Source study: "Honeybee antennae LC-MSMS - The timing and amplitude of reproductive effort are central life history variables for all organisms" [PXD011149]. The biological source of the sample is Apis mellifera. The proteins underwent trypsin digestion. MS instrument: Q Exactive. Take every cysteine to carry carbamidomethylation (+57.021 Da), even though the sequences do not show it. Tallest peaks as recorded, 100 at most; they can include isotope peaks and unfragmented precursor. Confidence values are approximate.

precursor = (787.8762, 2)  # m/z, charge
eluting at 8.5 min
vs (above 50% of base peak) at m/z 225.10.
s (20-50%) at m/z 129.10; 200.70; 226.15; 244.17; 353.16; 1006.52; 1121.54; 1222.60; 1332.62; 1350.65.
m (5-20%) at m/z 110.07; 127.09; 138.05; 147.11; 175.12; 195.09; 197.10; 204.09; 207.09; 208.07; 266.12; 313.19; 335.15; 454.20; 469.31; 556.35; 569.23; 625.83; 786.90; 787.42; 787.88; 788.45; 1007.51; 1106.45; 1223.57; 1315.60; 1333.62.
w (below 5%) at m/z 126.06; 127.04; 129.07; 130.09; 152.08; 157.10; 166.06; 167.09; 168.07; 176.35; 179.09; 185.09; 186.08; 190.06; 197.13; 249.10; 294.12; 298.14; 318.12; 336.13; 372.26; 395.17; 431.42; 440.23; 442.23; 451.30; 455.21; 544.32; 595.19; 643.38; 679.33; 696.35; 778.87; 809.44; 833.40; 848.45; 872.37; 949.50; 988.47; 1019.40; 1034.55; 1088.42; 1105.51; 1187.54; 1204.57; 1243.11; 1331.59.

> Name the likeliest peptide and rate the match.
SHQTN(deam)GTYESPKPK (firm, 99%)

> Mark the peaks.
147.11 [y(1)+]; 244.17 [y(2)+]; 372.26 [y(3)+]; 469.31 [y(4)+]; 556.35 [y(5)+]; 848.45 [y(7)+]; 949.50 [y(8)+]; 1006.52 [y(9)+]; 1121.54 [y(10)+]; 1222.60 [y(11)+]; 1350.65 [y(12)+]; 225.10 [b(2)+]; 353.16 [b(3)+]; 454.20 [b(4)+]; 569.23 [b(5)+]; 1019.40 [b(9)+]; 1106.45 [b(10)+]; 1331.59 [b(12)+]; 129.10 [y(1)-H2O+]; 130.09 [y(1)-NH3+]; 226.15 [y(2)-H2O+]; 451.30 [y(4)-H2O+]; 1204.57 [y(11)-H2O+]; 207.09 [b(2)-H2O+]; 335.15 [b(3)-H2O+]; 336.13 [b(3)-NH3+]; 1088.42 [b(10)-H2O+]; 197.10 [a(2)+]; 778.87 [prec-H2O++]; 787.88 [prec++]; 157.10 [internal SP-CO]; 185.09 [internal SP]; 266.12 [internal HQ]; 313.19 [internal SPK]; 110.07 [imm H]; 455.21 [b(4)+ 13C]

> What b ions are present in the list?
b2, b3, b4, b5, b9, b10 and b12.

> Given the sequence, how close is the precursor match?
The mass error is +0.4 ppm, as the calculated m/z is 787.8759.

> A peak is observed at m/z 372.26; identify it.
m/z 372.26 corresponds to y(3)+, i.e. the last 3 residues (KPK), charge 1+.